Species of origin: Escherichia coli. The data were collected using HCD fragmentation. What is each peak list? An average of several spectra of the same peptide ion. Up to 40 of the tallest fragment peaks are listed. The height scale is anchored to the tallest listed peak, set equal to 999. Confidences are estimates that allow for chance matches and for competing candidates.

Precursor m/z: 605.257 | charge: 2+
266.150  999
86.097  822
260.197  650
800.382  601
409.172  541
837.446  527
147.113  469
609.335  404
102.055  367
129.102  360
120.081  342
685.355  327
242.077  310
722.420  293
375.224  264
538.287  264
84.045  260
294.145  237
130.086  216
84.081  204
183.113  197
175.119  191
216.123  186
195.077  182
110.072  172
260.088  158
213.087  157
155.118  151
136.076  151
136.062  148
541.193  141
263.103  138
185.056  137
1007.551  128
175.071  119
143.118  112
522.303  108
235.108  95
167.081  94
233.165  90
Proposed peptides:
1. ET[Phospho]VDFYDLK [high]
Modifications: phosphorylation on T2
Molecular formula: C52H77N10O21P
Share of listed intensity explained: 52%
Cleavages seen: 6 of 8
From protein: Phenylalanine--tRNA ligase beta subunit (pheT, P07395)
Species: Escherichia coli
Ion assignments: {"y1": 147.11, "y2": 260.20, "y3": 375.22, "y4": 538.29, "y5": 685.36, "y6": 800.38, "y1-18": 129.10, "y1-17": 130.09, "b2-98": 213.09, "a1": 102.06, "internal DF-28": 235.11, "internal DF": 263.10, "internal DFYD": 541.19, "imm. E-18": 84.05, "imm. K-17": 84.08, "imm. L/I": 86.10, "imm. F": 120.08, "imm. Y": 136.08}